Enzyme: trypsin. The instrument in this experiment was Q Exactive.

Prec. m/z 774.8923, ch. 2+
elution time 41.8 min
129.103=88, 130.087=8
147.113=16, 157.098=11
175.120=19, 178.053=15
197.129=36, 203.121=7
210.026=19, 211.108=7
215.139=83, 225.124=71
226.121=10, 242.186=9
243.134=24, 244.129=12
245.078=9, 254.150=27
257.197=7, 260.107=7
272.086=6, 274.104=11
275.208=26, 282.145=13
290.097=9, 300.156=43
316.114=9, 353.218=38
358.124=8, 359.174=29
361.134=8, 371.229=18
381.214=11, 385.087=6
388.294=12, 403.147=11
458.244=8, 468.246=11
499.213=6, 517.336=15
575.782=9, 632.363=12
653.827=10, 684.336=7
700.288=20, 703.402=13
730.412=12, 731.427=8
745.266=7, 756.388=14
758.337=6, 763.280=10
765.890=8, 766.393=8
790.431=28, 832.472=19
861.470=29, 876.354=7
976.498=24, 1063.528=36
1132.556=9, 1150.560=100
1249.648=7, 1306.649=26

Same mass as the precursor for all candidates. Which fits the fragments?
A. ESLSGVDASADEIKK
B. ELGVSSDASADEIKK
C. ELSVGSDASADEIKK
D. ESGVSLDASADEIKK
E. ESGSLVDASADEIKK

Best fit: B

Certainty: very strong
Peak identities: y1-H2O (129.103) | y1-NH3 (130.087) | y1 (147.113) | internal-GV (157.098) | a2 (215.139) | b2-H2O (225.124) | internal-GVS-H2O (226.121) | internal-IK (242.186) | b2 (243.134) | internal-GVS (244.129) | internal-DE (245.078) | y2-H2O (257.197) | internal-SSD-H2O (272.086) | internal-SDA (274.104) | y2 (275.208) | b3-H2O (282.145) | internal-SSD (290.097) | b3 (300.156) | internal-ADE (316.114) | internal-EIK-H2O (353.218) | internal-SSDA (361.134) | internal-EIK (371.229) | b4-H2O (381.214) | y3 (388.294) | internal-SADE (403.147) | b5-H2O (468.246) | y4 (517.336) | y11^2+ (575.782) | y5 (632.363) | y13^2+ (653.827) | y6 (703.402) | parent-H2O^2+ (765.890) | parent-H2O^2+ M+1 (766.393) | y7 (790.431) | y8 (861.470) | y9 (976.498) | y10 (1063.528) | y11-H2O (1132.556) | y11 (1150.560) | y13 (1306.649)